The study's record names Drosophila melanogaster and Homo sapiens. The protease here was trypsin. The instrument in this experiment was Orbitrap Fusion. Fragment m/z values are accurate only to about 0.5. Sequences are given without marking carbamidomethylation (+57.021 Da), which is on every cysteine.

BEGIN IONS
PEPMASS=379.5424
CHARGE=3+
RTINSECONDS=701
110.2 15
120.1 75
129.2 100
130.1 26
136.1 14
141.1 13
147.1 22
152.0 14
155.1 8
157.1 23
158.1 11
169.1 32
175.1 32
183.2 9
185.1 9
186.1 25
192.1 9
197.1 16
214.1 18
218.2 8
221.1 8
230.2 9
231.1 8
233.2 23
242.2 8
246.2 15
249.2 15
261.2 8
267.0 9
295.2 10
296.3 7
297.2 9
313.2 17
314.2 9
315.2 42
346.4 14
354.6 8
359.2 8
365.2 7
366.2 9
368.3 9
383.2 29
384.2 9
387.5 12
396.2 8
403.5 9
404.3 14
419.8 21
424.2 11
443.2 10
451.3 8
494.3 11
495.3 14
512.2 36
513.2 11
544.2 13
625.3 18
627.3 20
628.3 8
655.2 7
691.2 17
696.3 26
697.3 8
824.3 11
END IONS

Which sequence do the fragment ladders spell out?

The uncharged mass of the precursor at m/z 379.5424 (3+) is 1135.605 Da.

In the y series, reading runs from the C-terminus and begins at water plus a proton (19.018):
y1 147.1: +128.1 = K/Q
y2 218.2: +71.1 = A
y3 315.2: +97.0 = P
y4 443.2: +128.0 = K/Q
y5 544.2: +101.0 = T
y6 691.2: +147.0 = a mass that would fit F, or M(+15.99)
From the end of the y ladder to the whole peptide (MH+): 445.4 = a gap (residues unknown)

These steps get as far as <445.4><147.0>T(K/Q)PA(K/Q), leaving the gaps open.

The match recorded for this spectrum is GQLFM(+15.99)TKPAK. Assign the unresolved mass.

445.4: GQLF, 445.233 by calculation
147.0: M(+15.99), 147.035 by calculation
Calculated mass 1135.606 Da; observed 1135.605 Da.

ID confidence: almost certain, 99%
Marked peaks: 147.1 y1 +K | 218.2 y2 +A | 315.2 y3 +P | 443.2 y4 +K | 544.2 y5 +T | 691.2 y6 +M(+15.99) | 346.4 y6++ | 419.8 y7++ +F | 186.1 b2 +GQ | 129.2 y1-H2O | 354.6 y9-H2O+++ | 169.1 b2-NH3 | 297.2 b5++ or y3-H2O | 120.1 F immonium